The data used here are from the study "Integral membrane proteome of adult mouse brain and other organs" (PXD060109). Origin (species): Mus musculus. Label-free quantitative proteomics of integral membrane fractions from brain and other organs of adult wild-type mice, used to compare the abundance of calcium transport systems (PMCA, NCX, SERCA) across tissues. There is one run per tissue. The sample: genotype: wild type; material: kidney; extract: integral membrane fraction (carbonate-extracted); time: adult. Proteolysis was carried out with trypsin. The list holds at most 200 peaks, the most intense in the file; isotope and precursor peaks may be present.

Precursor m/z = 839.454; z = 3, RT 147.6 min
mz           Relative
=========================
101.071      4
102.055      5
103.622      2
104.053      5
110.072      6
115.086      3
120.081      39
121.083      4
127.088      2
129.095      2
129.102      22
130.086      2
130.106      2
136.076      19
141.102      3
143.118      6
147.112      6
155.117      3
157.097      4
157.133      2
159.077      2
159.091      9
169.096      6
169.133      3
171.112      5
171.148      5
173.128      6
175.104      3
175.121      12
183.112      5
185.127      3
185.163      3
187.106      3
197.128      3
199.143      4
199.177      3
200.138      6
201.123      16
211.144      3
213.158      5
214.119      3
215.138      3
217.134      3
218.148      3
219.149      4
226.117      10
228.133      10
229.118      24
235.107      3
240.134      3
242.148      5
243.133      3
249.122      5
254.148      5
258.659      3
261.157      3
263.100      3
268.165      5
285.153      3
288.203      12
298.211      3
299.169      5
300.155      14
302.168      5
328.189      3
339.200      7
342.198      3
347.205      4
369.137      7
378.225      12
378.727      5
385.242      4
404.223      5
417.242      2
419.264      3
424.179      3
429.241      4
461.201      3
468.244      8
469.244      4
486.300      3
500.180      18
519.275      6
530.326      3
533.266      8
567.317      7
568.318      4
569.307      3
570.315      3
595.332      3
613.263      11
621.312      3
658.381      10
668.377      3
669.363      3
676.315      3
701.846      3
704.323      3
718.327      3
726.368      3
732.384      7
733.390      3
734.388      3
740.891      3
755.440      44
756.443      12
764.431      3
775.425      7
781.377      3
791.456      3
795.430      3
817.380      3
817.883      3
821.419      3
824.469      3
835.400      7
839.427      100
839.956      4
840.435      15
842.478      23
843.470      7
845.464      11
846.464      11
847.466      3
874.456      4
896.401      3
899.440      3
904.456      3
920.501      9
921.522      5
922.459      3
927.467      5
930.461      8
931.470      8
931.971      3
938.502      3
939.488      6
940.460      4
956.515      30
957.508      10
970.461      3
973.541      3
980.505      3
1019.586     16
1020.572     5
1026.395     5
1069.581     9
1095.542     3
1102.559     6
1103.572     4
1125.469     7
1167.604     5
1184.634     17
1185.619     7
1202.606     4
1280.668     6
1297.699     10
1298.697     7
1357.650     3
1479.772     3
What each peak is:
  755.440 y7
  120.081 immonium F
  956.515 y9
  229.118 b2
  842.478 y8
  1184.634 y11
  201.123 a2
  300.155 b3
  175.121 y1
  756.443 y7 13C
  378.225 y7^2
  288.203 y2
  1297.699 y12
  226.117 int PGA
  228.133 int LN
  658.381 y6
  1069.581 y10
  931.470 b9-18 13C
  930.461 b9-18
  468.244 int PGALE
  1298.697 y12 13C
  835.400 b8
  339.200 int PGAL
  200.138 int LN-28
  1280.668 y12-17
  1102.559 b11-18
  939.488 y9-17
  242.148 int GAL
  378.727 y7^2 13C
  213.158 int VL
  102.055 immonium E
  1167.604 y11-17
  104.053 immonium M
  249.122 int FT
  469.244 int PGALE 13C
  1103.572 b11-18 13C
  121.083 immonium F 13C
  385.242 int TVLA
  185.127 int LA
  938.502 y9-18
  817.380 b8-18
  185.163 int VL-28
  824.469 y8-18
  530.326 y4
  328.189 int VLD
  718.327 b7-18
  243.133 int LE
  740.891 y14-17^2
  215.138 int LE-28
  157.133 int LA-28
  417.242 y3
Interpretation: LDAMGFTVLATVLDLNSPGALELR
Confidence in the match: 0.99
Formula: C112H186N28O35S
Calculated mass: 2515.3356 Da
Share of listed intensity explained: 43%
Bonds covered: 14 of 23
Source protein: 11-beta-hydroxysteroid dehydrogenase type 2 (Hsd11b2, P51661)
Protein positions: 102-125
Species: Mus musculus
Precursor neutral mass: 2515.340 Da
Residues whose order the peaks leave open: L1-D2, M4-V8, L9-V12, G19-A20